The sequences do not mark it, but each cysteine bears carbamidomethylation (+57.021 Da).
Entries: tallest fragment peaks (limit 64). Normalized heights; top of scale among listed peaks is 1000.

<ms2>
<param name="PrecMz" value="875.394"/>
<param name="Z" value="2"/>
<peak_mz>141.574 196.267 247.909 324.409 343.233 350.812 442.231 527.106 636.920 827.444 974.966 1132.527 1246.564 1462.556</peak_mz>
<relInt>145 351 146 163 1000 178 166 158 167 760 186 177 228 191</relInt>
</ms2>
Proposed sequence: LSSESDGSCPCNIPVK
Assignment confidence: tentative
Also possible: -
Measured neutral mass: 1748.773 Da
Peaks accounted for:
- 343.233: y3
- 827.444: y7
- 1246.564: y11

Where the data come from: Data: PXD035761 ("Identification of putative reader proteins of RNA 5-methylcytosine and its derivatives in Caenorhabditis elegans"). Taxonomy: Caenorhabditis elegans. The sample: material: whole worm lysate, RNA bait pulldown; time: gravid adult; medium: NGM plates with E. coli HB101. Enzyme: trypsin. The spectra were recorded on Q Exactive. These are deconvoluted peaks, so an ion of higher charge, the precursor included, can appear at its 1+ m/z.